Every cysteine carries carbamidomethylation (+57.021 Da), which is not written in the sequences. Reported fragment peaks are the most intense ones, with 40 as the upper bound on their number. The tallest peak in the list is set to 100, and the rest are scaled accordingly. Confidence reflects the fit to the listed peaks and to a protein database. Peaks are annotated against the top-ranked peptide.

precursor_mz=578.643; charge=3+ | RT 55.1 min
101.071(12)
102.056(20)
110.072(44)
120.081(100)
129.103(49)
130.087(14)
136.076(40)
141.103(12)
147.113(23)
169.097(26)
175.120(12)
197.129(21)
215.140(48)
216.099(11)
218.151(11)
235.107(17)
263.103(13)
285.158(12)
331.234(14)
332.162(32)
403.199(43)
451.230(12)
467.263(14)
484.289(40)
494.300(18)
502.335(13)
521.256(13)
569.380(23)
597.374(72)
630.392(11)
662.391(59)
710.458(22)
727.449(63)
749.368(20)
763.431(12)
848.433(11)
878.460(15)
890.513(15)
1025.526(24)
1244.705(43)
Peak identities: imm E 102.056, imm F 120.081, y1 175.120, a2 216.099
Top candidate: NELPFTESLKDTIAR [0.60] or TIVNFIDEVPQFPSK [0.10]
Another sequence also explains some of the peaks.
Probable co-eluting peptide: KAGVQIIFDTPAYAIK/3 at m/z 579.00, with y1 147.113, y3 331.234, b5 484.289, y4 494.300, b6 597.374, y6 662.391, b7 710.458, y7 763.431, y8 878.460, y9 1025.526

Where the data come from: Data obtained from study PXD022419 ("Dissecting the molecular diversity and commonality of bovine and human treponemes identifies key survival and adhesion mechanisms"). Experimental condition: material: cell pellet. Proteolytic enzyme: trypsin. The experiment used Q Exactive as its mass spectrometer.